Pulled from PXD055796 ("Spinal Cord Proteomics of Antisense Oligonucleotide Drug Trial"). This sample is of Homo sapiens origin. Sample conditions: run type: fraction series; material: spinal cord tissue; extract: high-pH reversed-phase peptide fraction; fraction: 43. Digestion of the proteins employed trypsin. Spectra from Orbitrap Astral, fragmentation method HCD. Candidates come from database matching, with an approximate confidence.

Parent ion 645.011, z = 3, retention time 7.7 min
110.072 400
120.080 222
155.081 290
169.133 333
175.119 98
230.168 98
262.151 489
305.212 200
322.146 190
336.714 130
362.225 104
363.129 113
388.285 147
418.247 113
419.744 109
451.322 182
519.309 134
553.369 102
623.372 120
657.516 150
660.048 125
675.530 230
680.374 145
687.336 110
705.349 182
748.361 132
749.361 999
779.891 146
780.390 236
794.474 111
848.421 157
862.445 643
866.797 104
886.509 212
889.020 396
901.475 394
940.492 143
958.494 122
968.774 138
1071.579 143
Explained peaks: 175.119 -> y1, 262.151 -> y2, 705.349 -> y7, 901.475 -> y9, 958.494 -> y10, 1071.579 -> y11, 749.361 -> b4, 862.445 -> b5, 687.336 -> y7-H2O, 940.492 -> y10-H2O, 305.212 -> whole tag
ID: (tmtpro)-EEGELIGPVGTGLDSR
Match probability: 90%
Alternative assignments: none
PTMs: a TMTpro tag on the N-terminus
Chemical formula: C76[13C]7H138N20[15N]2O30
Bond coverage: 7 of 15
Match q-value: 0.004
Organism: Homo sapiens
Precursor neutral mass: 1932.011 Da
Order not shown by the fragments: E1-E4, P8-V9, G10-D14